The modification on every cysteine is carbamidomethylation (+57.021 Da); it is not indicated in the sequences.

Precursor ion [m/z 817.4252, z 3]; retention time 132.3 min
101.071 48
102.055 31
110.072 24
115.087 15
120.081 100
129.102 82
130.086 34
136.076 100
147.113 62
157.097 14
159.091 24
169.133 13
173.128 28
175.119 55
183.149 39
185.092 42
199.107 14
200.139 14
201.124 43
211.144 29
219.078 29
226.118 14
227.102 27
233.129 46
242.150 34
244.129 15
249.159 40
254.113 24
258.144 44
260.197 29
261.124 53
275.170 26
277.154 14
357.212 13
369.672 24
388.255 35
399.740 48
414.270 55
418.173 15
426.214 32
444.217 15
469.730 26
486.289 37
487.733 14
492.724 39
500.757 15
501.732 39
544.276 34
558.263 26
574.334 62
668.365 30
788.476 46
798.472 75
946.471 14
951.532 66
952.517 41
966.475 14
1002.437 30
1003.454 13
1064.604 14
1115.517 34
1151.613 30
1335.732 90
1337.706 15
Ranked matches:
- IPEKDGQM[Oxidation]LSPSSLYTIWLQK - 90%
Elemental formula: C111H176N26O34S
Calculated monoisotopic mass: 2449.2563 Da
Precursor error: -1.0 ppm
Intensity explained: 40%
Observed mass: 2449.254 Da
Peak labels:
147.113,y1
275.170,y2
388.255,y3
574.334,y4
788.476,y6
951.532,y7
1064.604,y8
1335.732,y11
668.365,y11^2
211.144,b2
558.263,b10^2
129.102,y1-H2O
130.086,y1-NH3
258.144,y2-NH3
183.149,a2
101.071,immonium Q
102.055,immonium E
136.076,immonium Y
159.091,immonium W

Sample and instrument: organism=Homo sapiens. Conditions of this sample: strain: primary erythroid progenitor (CFU-E) cells; material: whole cell lysate; clinical group: healthy donor; treatment: unstimulated, growth factor deprived; method: label-free LC-MS/MS, Q Exactive. Protein digestion was performed with trypsin. Fragmentation | HCD.